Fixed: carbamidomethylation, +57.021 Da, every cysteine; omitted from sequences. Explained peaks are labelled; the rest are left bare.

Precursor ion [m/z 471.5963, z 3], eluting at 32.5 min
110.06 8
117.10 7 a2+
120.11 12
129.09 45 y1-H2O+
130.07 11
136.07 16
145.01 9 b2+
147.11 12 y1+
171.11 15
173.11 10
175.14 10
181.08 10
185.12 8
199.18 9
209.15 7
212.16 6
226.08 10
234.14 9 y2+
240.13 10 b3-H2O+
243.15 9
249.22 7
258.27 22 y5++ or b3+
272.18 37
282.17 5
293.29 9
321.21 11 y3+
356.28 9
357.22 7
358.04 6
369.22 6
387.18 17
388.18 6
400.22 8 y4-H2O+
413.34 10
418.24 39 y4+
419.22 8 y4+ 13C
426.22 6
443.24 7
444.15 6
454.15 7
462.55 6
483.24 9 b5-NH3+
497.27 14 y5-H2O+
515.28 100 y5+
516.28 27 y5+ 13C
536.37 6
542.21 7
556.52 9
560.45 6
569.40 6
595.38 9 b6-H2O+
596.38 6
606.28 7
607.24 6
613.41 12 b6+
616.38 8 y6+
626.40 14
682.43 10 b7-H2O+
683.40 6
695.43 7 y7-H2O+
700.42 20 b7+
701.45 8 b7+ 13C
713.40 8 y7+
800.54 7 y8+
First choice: GSLNKLSPTPPSSK - very high
Mods: none
Calculated monoisotopic mass: 1411.7671 Da
Share of listed intensity explained: 54%
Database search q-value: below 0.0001
Protein: Nascent polypeptide-associated complex subunit alpha, muscle-specific form (Naca, P70670)
Protein positions: 740-753
Taxon: Mus musculus
Precursor neutral mass: 1411.767 Da
Order taken from the database: G1-S2, L3-L6

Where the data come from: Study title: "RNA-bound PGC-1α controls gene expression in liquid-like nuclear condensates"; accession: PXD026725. Origin (species): Mus musculus. Digestion: trypsin. MS2 resolution: low (0.5 m/z tolerance).